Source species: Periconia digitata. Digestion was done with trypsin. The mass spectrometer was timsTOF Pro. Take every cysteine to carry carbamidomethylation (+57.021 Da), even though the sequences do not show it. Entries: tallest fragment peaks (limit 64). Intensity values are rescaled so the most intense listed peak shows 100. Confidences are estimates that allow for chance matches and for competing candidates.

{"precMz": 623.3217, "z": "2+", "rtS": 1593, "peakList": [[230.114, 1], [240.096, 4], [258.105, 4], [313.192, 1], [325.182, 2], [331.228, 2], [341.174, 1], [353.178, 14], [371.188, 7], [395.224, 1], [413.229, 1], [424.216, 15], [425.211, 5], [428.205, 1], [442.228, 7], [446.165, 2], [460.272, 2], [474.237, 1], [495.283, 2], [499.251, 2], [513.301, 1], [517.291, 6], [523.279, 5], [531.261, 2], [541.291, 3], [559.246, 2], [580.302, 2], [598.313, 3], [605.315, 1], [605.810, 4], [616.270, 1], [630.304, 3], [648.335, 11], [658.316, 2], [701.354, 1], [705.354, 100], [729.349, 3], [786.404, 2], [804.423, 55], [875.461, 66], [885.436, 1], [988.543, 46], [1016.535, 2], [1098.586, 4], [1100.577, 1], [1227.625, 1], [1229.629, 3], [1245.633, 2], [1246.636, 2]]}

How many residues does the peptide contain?
12 residues in total.

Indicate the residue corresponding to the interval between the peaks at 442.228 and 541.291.
The difference is 99.063, which corresponds to valine (V), residue mass 99.068.

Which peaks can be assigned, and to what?
  705.354 y7
  875.461 y9
  804.423 y8
  988.543 y10
  424.216 b4-H2O
  353.178 y7++
  648.335 y6
  371.188 b3
  442.228 b4
  517.291 y5
  523.279 b5-H2O
  240.096 b2-H2O
  1098.586 y11-H2O
  258.105 b2
  729.349 b7
  541.291 b5
  598.313 b6
  331.228 y3
  1246.636 prec iso1
  1245.633 prec
  460.272 y4
  786.404 y8-H2O
  580.302 b6-H2O
  230.114 a2
  701.354 a7
  513.301 a5

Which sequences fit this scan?
EQLAVGMGEALK
Confidence: 99%

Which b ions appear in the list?
b2, b3, b4, b5, b6 and b7.

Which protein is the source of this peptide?
Uncharacterized protein (PDIGIT_LOCUS2559, A0A9W4U5B1), residues 232 to 243.

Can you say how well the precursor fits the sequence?
The error is -11.7 ppm, given a calculated m/z of 623.3290.